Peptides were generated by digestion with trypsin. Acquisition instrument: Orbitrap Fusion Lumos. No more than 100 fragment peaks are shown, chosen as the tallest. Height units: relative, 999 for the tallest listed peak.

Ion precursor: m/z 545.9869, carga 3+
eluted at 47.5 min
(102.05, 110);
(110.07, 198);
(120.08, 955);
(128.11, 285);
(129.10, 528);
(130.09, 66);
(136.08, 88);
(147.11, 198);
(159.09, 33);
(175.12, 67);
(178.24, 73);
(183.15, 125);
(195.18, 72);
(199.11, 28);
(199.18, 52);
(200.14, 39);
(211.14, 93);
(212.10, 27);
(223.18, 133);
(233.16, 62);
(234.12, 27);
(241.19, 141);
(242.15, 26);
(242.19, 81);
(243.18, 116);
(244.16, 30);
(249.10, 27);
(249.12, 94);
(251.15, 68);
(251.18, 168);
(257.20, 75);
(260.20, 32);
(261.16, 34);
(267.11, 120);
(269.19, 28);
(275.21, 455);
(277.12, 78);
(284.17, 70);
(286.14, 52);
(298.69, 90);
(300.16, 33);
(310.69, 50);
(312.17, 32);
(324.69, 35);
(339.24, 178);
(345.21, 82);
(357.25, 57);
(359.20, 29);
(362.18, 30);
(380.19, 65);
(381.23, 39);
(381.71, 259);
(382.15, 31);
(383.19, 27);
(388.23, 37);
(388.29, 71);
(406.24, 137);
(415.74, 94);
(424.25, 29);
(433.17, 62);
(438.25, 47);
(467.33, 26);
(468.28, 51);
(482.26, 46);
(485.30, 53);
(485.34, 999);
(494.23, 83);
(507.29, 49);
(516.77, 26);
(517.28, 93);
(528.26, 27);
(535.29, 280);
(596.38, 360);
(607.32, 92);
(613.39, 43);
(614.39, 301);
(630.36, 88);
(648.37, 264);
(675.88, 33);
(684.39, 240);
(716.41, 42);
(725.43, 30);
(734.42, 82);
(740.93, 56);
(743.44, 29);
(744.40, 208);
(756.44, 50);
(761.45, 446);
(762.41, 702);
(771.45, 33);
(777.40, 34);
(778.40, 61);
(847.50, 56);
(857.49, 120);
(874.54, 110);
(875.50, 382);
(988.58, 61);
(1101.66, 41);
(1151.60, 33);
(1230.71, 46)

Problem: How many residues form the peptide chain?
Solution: 13 amino acid residues.

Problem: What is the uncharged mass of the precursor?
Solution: 1634.939 Da, the result of (m/z minus 1.00728) times 3.

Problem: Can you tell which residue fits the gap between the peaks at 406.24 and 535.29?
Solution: gap=129.05; residue=glutamate (E); residue mass=129.04

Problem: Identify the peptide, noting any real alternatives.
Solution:
- [Acetyl]-LLHELNLFEPIKK [fairly high]

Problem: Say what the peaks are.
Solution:
y4+	485.34
F immonium	120.08
b6+	762.41
y1-H2O+	129.10
y2+	275.21
y6+	761.45
b7+	875.50
y5-H2O+	596.38
y5+	614.39
a1+	128.11
b4+	535.29
b5+	648.37
b6++	381.71
y11++	684.39
b6-H2O+	744.40
H immonium	110.07
y1+	147.11
internal PIK	339.24
b2-H2O+	251.18
a2+	241.19
b3+	406.24
internal PI-CO	183.15
internal HE	267.11
b7-H2O+	857.49
y4++	243.18
E immonium	102.05
y7+	874.54
internal FE-CO	249.12
internal PI	211.14
b4-H2O+	517.28
y5-H2O++	298.69
b5-H2O+	630.36
internal HELN	494.23
a6+	734.42
internal IK	242.19
internal FE	277.12
y2-H2O+	257.20
y3+	388.29
internal LH	251.15
y1-NH3+	130.09
internal LHE	380.19
internal LF-CO	233.16
y8+	988.58
a7+	847.50
y12++	740.93
internal EPIK	468.28
a4+	507.29
b7++	438.25
y10+	1230.71
y9+	1101.66
y6++	381.23
b3-H2O+	388.23
b5++	324.69
internal LF	261.16
y11-NH3++	675.88
internal LHE-H2O	362.18
y6-H2O+	743.44
b2+	269.19
internal HE-H2O	249.10
y4-H2O+	467.33